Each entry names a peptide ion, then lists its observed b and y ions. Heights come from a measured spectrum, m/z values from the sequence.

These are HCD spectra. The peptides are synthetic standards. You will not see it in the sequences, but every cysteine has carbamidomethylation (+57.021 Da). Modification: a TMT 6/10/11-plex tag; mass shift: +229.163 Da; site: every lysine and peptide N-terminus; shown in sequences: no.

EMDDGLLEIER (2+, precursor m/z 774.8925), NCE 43
(175.119 100) "y1",
(304.162 13) "y2",
(359.213 43) "b1",
(417.246 36) "y3",
(490.253 11) "b2",
(546.288 6) "y4",
(605.280 26) "b3",
(659.372 6) "y5",
(720.307 38) "b4",
(772.456 3) "y6",
(777.329 62) "b5",
(829.478 64) "y7",
(890.413 46) "b6",
(944.505 19) "y8",
(1003.497 12) "b7",
(1059.532 3) "y9",
(1132.539 10) "b8",
(1190.572 6) "y10",
(1374.666 2) "b10"

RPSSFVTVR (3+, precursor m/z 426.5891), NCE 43
(175.119 100) "y1",
(188.121 1) "y3++",
(193.639 11) "b1++",
(274.187 14) "y2",
(285.682 3) "b3++",
(329.198 21) "b4++",
(375.235 58) "y3",
(386.271 8) "b1",
(402.732 47) "b5++",
(446.748 2) "y8++",
(452.266 23) "b6++",
(474.303 42) "y4",
(502.790 7) "b7++",
(552.324 3) "b8++",
(621.372 16) "y5",
(657.388 4) "b4",
(708.404 9) "y6",
(795.436 7) "y7",
(804.457 11) "b5",
(892.489 16) "y8",
(903.525 2) "b6"

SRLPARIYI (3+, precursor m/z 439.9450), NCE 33
(132.102 27) "y1",
(237.155 100) "b2++",
(293.697 18) "b3++",
(295.165 18) "y2",
(366.724 18) "y6++",
(455.793 18) "b6++",
(635.388 18) "y5",
(732.440 73) "y6",
(845.524 18) "y7"

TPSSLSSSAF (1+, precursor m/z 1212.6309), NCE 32
(237.123 2) "y2",
(331.218 100) "b1",
(498.219 2) "y5",
(515.303 21) "b3",
(602.335 59) "b4",
(611.304 1) "y6",
(715.419 56) "b5",
(802.451 51) "b6",
(882.420 40) "y9",
(889.483 37) "b7",
(976.515 49) "b8",
(1047.552 38) "b9"

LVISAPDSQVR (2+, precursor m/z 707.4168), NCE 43
(175.119 49) "y1",
(274.187 8) "y2",
(343.254 93) "b1",
(402.246 5) "y3",
(442.323 66) "b2",
(489.278 100) "y4",
(555.407 24) "b3",
(604.305 2) "y5",
(642.439 33) "b4",
(701.358 12) "y6",
(713.476 23) "b5",
(772.395 6) "y7",
(859.427 15) "y8",
(925.556 7) "b7",
(972.511 13) "y9",
(1012.588 2) "b8",
(1071.579 14) "y10",
(1140.646 2) "b9"

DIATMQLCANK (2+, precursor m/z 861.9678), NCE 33
(345.197 100) "b1",
(376.276 41) "y1",
(458.281 55) "b2",
(490.319 31) "y2",
(529.318 51) "b3",
(561.356 34) "y3",
(630.366 44) "b4",
(721.386 49) "y4",
(761.406 26) "b5",
(834.471 34) "y5",
(889.465 44) "b6",
(962.529 23) "y6",
(1002.549 19) "b7",
(1093.570 19) "y7",
(1162.580 10) "b8",
(1194.617 17) "y8",
(1233.617 5) "b9",
(1265.654 15) "y9",
(1347.660 7) "b10",
(1378.738 5) "y10"

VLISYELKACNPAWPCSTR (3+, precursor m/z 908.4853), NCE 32
(175.119 27) "y1",
(329.239 73) "b1",
(442.323 55) "b2",
(555.407 36) "b3",
(620.282 100) "y5",
(642.439 18) "b4",
(702.947 45) "b8++",
(738.466 36) "b9++",
(805.502 9) "b5",
(806.361 18) "y6",
(818.481 36) "b10++",
(875.502 73) "b11++",
(895.456 36) "y13++",
(934.545 27) "b6",
(959.547 64) "b13++",
(974.451 45) "y8",
(1052.587 18) "b14++",
(1085.025 18) "y16++",
(1088.494 9) "y9",
(1141.567 9) "y17++",
(1198.109 18) "y18++",
(1319.562 18) "y11"

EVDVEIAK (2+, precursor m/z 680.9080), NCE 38
(359.213 69) "b1",
(376.276 66) "y1",
(447.313 47) "y2",
(458.281 21) "b2",
(560.397 32) "y3",
(573.308 100) "b3",
(672.377 34) "b4",
(689.440 29) "y4",
(788.508 37) "y5",
(801.419 55) "b5",
(903.535 17) "y6",
(914.503 26) "b6",
(985.540 16) "b7",
(1002.603 17) "y7"